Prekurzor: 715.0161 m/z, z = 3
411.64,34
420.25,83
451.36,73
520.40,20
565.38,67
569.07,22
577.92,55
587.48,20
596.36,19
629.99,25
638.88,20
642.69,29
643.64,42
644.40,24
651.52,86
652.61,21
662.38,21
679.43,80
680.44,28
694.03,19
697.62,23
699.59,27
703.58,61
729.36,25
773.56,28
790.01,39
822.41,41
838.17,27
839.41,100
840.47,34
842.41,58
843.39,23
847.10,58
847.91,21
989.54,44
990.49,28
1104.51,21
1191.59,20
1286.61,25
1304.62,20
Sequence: MHESLMLFDSIC(+57.02)NNK(+304.21)
ID confidence: confident, 99%
PTMs: carbamidomethylation on C12 and a TMTpro tag on K15; Formula: C85[13C]7H148N22[15N]2O28S3; Theoretical neutral mass: 2142.0233 Da; Error: +1.5 ppm; Protein match: Guanine nucleotide-binding protein G(o) subunit alpha (GNAO1, P09471)
Matched peaks: y4 (839.41), y8^2 (651.52), y4^2 (420.25), y3 (679.43), y1 (451.36), y2 (565.38), b7 (842.41), b14^2 (847.10), y7^2 (577.92), b8 (989.54), y4-NH3 (822.41), b13^2 (790.01), y4 iso1 (840.47), b8 iso1 (990.49), y3 iso1 (680.44), y10^2 (773.56), b11-H2O (1286.61), b6 (729.36), b7 iso1 (843.39), y3-NH3 (662.38), b9 (1104.51), b10-H2O^2 (587.48), b10 (1191.59), y6^2 (520.40), b11 (1304.62), b10^2 (596.36)

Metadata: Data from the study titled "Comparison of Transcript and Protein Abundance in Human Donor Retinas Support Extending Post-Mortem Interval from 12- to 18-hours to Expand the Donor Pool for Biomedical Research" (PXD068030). The sample comes from Homo sapiens. The sample: material: retina (macular punch inferior to fovea); mixed in multiplex: post-mortem interval 12 h and 18 h, 7 donors; fraction: high pH fraction 29% acetonitrile. Protein cleavage by trypsin. Acquired on Orbitrap Eclipse with CID. Low-resolution MS/MS; allow 0.5 m/z on fragment masses.